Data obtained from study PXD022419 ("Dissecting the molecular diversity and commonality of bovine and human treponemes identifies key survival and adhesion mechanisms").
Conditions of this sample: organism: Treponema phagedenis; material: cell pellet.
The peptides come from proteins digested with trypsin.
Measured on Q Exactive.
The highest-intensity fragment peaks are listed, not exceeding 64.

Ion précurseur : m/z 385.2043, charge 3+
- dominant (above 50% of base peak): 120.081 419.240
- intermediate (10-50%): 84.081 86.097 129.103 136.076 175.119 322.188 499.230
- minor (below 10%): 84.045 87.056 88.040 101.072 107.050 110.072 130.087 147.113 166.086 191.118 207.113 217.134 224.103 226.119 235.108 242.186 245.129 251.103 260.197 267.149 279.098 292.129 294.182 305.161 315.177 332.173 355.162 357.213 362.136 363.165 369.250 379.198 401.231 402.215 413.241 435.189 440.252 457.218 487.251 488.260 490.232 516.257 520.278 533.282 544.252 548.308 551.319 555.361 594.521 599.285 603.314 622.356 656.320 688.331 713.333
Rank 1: LKDYTNPFR (confidence 99%)
Modified residues: none; Calculated monoisotopic mass: 1152.5928 Da; Mass error: -1.5 ppm; Explained intensity: 63%; Order taken from the database: L1-K2
Marked peaks:
K-NH3 immonium: 84.081
L/I immonium: 86.097
N immonium: 87.056
D immonium: 88.040
F immonium: 120.081
Y immonium: 136.076
y(1): 175.119
internal PF-CO: 217.134
b(2): 242.186
internal PF: 245.129
internal DY-CO: 251.103
internal DY: 279.098
y(2)-NH3: 305.161
y(2): 322.188
b(3): 357.213
parent-H2O^3: 379.198
y(3)-H2O: 401.231
y(3)-NH3: 402.215
y(3): 419.240
y(4)-NH3: 516.257
b(4): 520.278
y(4): 533.282
b(5)-H2O: 603.314